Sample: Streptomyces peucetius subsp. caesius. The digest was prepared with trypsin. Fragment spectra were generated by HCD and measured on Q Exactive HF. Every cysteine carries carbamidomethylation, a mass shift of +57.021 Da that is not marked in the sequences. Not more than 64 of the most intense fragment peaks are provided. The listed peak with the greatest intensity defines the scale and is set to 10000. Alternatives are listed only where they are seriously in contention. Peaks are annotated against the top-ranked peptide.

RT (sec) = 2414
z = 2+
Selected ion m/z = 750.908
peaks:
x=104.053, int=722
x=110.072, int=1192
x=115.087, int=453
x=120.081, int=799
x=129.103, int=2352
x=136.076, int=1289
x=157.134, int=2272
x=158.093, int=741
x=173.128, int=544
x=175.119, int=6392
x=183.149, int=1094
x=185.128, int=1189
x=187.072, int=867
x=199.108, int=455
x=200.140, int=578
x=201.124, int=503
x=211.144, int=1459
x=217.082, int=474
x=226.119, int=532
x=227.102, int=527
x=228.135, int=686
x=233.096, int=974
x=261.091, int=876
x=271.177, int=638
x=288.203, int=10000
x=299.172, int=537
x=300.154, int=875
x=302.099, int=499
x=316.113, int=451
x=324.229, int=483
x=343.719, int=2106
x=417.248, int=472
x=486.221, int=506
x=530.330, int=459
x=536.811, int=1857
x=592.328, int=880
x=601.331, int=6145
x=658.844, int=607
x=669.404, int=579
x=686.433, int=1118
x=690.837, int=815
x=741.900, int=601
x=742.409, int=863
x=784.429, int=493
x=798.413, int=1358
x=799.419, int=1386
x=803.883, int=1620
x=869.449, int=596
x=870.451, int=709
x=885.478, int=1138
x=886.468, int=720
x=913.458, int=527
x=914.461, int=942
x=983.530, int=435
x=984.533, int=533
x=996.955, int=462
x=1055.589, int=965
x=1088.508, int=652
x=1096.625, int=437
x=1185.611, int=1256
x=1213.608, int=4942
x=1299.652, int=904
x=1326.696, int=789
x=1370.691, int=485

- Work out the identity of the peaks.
  175.119 [y1], 288.203 [y2], 417.248 [y3], 530.330 [y4], 686.433 [y5], 536.811 [y9^2+], 601.331 [y10^2+], 658.844 [y11^2+], 185.128 [b2], 300.154 [b3], 486.221 [b5], 1213.608 [b11], 1326.696 [b12], 158.093 [y1-NH3], 271.177 [y2-NH3], 669.404 [y5-NH3], 784.429 [y6-NH3], 885.478 [y7-NH3], 1055.589 [y9-NH3], 592.328 [y10-H2O^2+], 1299.652 [y11-NH3], 1370.691 [y12-NH3], 157.134 [a2], 1185.611 [a11], 741.900 [precursor-H2O^2+], 187.072 [int(AD)], 217.082 [int(TD)], 302.099 [int(DEG)], 316.113 [int(ADE)]

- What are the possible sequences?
    IADEGLTDRIEIR, 0.99

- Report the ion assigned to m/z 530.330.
  The signal at m/z 530.330 is annotated y4: the last 4 residues (IEIR), charge 1+.

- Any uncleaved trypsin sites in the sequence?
  The number of missed sites is 1: after R9.

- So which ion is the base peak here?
  The annotation at m/z 288.203 is y2, which stands for the last 2 residues (IR), charge 1+.

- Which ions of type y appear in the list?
  y1, y2, y3, y4, y5, y9, y10 and y11.